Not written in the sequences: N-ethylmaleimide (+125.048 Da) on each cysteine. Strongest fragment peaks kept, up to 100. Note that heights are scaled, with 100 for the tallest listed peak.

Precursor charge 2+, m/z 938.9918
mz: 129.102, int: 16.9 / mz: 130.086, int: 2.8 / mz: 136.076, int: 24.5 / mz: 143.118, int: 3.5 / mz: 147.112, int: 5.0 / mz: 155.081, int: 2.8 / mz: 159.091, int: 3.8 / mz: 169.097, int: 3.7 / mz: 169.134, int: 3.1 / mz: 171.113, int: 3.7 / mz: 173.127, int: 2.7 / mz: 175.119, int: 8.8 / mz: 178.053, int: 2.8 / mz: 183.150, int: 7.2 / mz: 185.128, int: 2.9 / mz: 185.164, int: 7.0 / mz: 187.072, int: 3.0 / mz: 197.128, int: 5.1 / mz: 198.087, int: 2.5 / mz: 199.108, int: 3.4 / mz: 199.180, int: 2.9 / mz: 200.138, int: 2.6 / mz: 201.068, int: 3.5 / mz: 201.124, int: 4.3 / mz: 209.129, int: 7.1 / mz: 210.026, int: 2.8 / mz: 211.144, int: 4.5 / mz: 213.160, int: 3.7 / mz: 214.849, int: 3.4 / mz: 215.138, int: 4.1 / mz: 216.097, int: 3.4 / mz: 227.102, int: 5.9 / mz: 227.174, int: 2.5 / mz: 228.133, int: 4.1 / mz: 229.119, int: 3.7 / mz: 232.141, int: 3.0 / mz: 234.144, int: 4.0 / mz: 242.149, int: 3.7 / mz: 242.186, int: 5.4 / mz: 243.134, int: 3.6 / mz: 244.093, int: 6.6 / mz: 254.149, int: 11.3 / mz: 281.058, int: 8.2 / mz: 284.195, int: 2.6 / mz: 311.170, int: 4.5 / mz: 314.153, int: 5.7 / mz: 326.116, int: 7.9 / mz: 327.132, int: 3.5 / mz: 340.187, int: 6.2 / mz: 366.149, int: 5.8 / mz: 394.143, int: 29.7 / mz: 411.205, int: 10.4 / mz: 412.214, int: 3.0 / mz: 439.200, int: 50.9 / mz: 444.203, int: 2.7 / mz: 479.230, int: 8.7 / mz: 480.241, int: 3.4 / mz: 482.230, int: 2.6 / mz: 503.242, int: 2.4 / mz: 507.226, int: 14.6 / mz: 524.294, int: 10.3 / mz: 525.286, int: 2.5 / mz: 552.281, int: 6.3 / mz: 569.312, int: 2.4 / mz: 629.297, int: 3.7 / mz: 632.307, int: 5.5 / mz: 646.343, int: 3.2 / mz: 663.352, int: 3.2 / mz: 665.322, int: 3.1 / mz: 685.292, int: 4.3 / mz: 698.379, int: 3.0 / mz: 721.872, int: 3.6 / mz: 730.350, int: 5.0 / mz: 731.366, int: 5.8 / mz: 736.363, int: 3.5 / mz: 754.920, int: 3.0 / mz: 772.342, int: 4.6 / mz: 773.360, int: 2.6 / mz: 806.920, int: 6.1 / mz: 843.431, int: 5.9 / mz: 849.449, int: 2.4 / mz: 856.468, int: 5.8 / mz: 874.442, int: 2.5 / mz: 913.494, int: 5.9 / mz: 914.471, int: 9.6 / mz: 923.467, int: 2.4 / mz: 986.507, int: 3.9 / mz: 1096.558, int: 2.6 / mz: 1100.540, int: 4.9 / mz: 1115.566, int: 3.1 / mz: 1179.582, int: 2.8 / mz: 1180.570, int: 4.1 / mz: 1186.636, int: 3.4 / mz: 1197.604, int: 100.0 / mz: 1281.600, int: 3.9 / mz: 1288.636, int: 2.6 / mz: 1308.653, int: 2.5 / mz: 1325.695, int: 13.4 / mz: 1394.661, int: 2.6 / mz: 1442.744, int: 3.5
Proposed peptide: CPLLKPWALTFSYGR
Confidence: 0.99
Calculated mass: 1875.9706 Da
Error: -0.8 ppm
Explained intensity: 48%
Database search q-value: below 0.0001
Assignments: imm(Y) 136.076 | imm(W) 159.091 | y1 175.119 | internal PL-28 183.150 | internal AL 185.128 | internal LT-18 197.128 | internal LL-28 199.180 | a1 201.068 | internal PL 211.144 | internal LT 215.138 | internal LL 227.174 | y2 232.141 | internal LK 242.186 | b2 326.116 | a3 411.205 | b3 439.200 | y4 482.230 | b4 552.281 | y5 629.297 | y11(2+) 663.352 | b11(2+) 698.379 | y6 730.350 | y7 843.431 | y8 914.471 | y9 1100.540 | y10-18 1179.582 | y10-17 1180.570 | y10 1197.604 | y11-17 1308.653 | y11 1325.695

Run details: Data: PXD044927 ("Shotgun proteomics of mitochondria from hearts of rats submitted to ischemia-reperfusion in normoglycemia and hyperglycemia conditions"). Sample source (organism): Rattus norvegicus. Study of how hyperglycemia affects heart sensitivity to ischemia-reperfusion. Isolated rat hearts were perfused ex vivo with normoglycemic or hyperglycemic Krebs-Henseleit buffer and submitted to ischemia-reperfusion, and cardiac mitochondria were analysed by label-free shotgun proteomics. Sample conditions: material: cardiac mitochondria; treatment: ex vivo ischemia-reperfusion; medium: hyperglycemic Krebs-Henseleit buffer. Digestion: trypsin. Acquisition instrument: Q Exactive HF.